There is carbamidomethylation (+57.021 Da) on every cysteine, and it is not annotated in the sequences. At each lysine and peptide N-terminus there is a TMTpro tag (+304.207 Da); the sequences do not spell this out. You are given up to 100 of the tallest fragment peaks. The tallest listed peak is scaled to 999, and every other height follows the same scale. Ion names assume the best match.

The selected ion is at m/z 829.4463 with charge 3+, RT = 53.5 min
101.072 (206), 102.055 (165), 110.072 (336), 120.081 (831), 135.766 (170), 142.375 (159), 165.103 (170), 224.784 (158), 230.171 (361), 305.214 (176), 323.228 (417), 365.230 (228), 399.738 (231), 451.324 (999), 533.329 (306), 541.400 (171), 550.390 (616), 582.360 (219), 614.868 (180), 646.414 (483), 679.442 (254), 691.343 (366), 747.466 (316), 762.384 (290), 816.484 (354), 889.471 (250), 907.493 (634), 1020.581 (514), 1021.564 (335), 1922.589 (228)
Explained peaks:
- 451.324: y1 +K
- 550.390: y2 +V
- 679.442: y3 +E
- 533.329: b2 +EV
- 646.414: b3 +L
- 747.466: b4 +T
- 907.493: b5 +C
- 1020.581: b6 +I
- 101.072: Imm-Q
- 102.055: Imm-E
- 305.214: intact tag
What it could be:
1) EVLTCILCQEEQEVK: 99%
Modifications: only the fixed ones | Precursor error: +4.7 ppm | Bonds covered: 8 of 14 | Protein: E3 ubiquitin-protein ligase UBR1 (Ubr1, O70481) | Species: Mus musculus | Observed mass: 2485.317 Da | Order not fixed by the main ion series: E1-V2, L7-Q12

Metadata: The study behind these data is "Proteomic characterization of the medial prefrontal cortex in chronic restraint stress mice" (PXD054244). This sample is of Mus musculus origin. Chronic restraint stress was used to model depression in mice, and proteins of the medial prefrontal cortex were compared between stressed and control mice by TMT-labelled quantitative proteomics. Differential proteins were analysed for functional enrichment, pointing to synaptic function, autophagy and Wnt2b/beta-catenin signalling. The sample: material: medial prefrontal cortex. Proteolysis was carried out with trypsin. Data were collected on Orbitrap Fusion Lumos.